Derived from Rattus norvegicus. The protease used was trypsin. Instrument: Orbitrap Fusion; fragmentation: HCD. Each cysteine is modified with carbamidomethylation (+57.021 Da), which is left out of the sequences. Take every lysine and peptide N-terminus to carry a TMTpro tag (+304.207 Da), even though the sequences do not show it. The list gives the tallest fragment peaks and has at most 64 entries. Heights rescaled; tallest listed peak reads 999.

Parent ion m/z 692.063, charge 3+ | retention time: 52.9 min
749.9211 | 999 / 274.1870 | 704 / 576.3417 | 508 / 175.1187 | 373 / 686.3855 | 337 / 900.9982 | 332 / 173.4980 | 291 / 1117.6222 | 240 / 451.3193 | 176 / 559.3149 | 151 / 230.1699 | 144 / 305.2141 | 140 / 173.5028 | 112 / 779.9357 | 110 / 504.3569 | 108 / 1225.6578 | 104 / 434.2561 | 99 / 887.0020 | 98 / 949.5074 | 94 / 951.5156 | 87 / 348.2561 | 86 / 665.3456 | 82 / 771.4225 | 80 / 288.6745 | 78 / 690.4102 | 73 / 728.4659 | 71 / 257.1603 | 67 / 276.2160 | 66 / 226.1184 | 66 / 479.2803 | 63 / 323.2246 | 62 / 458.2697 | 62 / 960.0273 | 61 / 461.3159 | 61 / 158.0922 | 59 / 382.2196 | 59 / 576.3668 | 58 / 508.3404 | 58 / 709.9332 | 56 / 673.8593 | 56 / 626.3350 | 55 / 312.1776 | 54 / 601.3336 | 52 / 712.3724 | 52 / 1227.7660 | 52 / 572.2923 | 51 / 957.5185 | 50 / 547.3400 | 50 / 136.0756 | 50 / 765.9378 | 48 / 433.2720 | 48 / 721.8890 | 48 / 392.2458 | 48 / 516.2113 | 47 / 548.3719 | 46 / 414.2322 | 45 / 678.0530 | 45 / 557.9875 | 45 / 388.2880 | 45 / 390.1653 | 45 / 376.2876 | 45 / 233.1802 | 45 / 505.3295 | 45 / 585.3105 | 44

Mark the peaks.
y1 (175.1187); y2 (274.1870); y6 (728.4659); y9 (1117.6222); y9^2 (559.3149); y12^2 (749.9211); b1 (461.3159); b2 (576.3417); b2^2 (288.6745); b5^2 (479.2803); b8^2 (673.8593); b10^2 (779.9357); b12^2 (900.9982); y1-NH3 (158.0922); y2-NH3 (257.1603); b8-NH3^2 (665.3456); b9-NH3^2 (721.8890); b10-NH3^2 (771.4225); precursor-NH3^3 (686.3855); internal PQ (226.1184); internal PQR (382.2196); internal PYE (390.1653); imm(Y) (136.0756); intact tag (305.2141)

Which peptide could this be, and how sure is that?
RDPQRPYELVIEVR
P(correct): 0.99

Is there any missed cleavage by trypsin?
n = 1; after R1.

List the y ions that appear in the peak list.
y1, y2, y6, y9 and y12.